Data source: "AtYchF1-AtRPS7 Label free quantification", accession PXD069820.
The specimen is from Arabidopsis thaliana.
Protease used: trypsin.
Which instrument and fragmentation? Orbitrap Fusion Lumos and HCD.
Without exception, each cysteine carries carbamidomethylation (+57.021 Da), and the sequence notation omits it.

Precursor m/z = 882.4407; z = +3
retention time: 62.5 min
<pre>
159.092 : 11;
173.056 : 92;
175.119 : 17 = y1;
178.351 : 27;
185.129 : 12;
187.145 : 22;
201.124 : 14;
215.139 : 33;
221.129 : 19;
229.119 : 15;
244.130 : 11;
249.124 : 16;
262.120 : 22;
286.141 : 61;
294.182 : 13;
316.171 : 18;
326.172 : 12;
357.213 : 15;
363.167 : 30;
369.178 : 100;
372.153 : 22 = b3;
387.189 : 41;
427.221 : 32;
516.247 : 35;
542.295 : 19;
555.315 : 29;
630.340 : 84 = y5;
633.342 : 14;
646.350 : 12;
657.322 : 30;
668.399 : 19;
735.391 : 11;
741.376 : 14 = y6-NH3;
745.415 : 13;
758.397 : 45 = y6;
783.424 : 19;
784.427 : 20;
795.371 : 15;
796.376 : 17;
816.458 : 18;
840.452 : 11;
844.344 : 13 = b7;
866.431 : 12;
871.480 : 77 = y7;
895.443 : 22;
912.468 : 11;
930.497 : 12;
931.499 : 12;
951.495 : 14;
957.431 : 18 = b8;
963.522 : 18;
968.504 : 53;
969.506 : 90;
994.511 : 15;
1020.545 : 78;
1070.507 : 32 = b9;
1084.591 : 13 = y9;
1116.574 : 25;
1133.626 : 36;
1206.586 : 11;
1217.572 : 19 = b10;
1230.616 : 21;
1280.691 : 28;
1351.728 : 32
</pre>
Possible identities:
- [Carbamyl]-AQEMFGHLLFGADTNVIQPMNIR 35%